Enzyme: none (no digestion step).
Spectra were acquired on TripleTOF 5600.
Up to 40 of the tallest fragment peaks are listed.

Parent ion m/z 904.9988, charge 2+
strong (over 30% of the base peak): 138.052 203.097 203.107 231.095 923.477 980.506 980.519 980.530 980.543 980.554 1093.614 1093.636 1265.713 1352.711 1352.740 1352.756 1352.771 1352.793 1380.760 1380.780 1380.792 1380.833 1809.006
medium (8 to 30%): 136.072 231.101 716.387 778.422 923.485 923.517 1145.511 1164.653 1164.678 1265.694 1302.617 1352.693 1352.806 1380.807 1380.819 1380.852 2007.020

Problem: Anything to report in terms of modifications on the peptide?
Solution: No, none to report.

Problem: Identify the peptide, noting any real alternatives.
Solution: TELLSTALGPRQLPEPS
Posterior probability: 99%
Not ruled out: n/a

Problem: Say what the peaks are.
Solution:
| m/z | ion |
|---|---|
| 203.107 | y2 |
| 231.095 | b2 |
| 716.387 | b7 |
| 923.485 | y8 |
| 980.519 | y9 |
| 1093.614 | y10 |
| 1164.653 | y11 |
| 1265.694 | y12 |
| 1352.711 | y13 |
| 1352.793 | a13 |
| 1380.780 | b13 |
| 1809.006 | p |

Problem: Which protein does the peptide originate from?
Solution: Intermediate conductance calcium-activated potassium channel protein 4 (KCNN4, O15554), residues 407 to 423.

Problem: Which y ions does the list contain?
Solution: y2, y8, y9, y10, y11, y12 and y13.

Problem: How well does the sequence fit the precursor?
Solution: Calc. m/z 904.9913, error +8.3 ppm.